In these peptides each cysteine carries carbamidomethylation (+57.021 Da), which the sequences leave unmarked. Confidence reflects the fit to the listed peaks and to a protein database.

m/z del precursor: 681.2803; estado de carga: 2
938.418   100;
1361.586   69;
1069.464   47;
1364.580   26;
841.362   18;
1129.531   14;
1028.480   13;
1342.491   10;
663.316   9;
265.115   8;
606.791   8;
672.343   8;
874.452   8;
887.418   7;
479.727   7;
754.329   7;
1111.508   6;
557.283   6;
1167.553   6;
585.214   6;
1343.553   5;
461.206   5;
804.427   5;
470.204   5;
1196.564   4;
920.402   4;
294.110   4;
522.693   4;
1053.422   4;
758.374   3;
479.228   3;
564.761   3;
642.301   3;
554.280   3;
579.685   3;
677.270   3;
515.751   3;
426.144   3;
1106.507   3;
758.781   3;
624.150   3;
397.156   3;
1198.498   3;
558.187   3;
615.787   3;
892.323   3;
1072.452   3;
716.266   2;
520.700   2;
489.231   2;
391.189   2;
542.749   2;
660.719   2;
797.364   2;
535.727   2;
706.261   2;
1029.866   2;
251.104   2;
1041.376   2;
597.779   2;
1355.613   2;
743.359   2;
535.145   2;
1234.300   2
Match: YEMPSAEYESR [99%]
Modifications: none; Theoretical neutral mass: 1360.5605 Da; Error: -10.6 ppm; Cleavages seen: 6 of 10; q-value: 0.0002; Source protein: CAP-Gly domain-containing protein (PDIGIT_LOCUS4239, A0A9W4UAK5); Organism: Periconia digitata; Residues whose order the peaks leave open: A6-Y8, E9-R11
Fragment matches:
* 938.418 = y8+
* 1069.464 = y9+
* 841.362 = y7+
* 265.115 = a2+
* 754.329 = y6+
* 461.206 = y8-NH3++
* 920.402 = y8-H2O+
* 677.270 = internal PSAEYE
* 1198.498 = y10+
* 391.189 = y3+

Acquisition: The sample was taken from Periconia digitata. Sample details: strain: Y3 (CNCM I-4278); material: mycelium. Proteins were subjected to digestion with trypsin. Run on timsTOF Pro.